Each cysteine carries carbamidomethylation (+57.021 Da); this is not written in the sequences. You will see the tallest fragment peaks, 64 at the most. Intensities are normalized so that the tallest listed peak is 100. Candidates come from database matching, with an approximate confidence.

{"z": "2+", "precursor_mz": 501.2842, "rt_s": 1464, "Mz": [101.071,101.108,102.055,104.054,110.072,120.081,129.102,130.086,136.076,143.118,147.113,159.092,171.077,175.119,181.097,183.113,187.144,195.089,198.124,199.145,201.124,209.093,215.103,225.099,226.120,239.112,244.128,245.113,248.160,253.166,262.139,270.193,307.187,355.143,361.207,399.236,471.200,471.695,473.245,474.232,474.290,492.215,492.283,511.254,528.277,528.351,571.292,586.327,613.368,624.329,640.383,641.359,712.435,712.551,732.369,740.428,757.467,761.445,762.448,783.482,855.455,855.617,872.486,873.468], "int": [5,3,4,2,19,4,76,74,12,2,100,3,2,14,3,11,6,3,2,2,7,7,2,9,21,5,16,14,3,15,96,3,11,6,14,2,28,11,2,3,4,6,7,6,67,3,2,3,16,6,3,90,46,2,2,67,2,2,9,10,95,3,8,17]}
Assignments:
147.113 → y1 +K
262.139 → y2 +D
361.207 → y3 +V
474.290 → y4 +I
732.369 → y6 +EE
270.193 → b2 +LR
399.236 → b3 +E
528.277 → b4 +E
641.359 → b5 +I
740.428 → b6 +V
855.455 → b7 +D
129.102 → y1-H2O
130.086 → y1-NH3
244.128 → y2-H2O
245.113 → y2-NH3
253.166 → b2-NH3
511.254 → b4-NH3
624.329 → b5-NH3
613.368 → a5
712.435 → a6
492.283 → p-H2O^2
215.103 → int(VD)
101.108 → imm. K
102.055 → imm. E
Assignment: LREEIVDK
Conf.: very high, 99%
Elemental formula: C43H76N12O15 | Monoisotopic mass: 1000.5553 Da | Mass error: -1.5 ppm | Explained intensity: 75% | Backbone bonds with an ion: 6 of 7 | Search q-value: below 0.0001 | Protein: Periplakin (PPL, O60437) | Protein's organism: Homo sapiens | Stretches of unproven order: L1-R2

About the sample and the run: Source species: Homo sapiens. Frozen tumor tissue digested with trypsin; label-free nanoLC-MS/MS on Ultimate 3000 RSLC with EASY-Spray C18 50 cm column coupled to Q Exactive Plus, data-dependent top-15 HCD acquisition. Proteins were subjected to digestion with trypsin. Fragment spectra were generated by HCD and measured on Q Exactive Plus.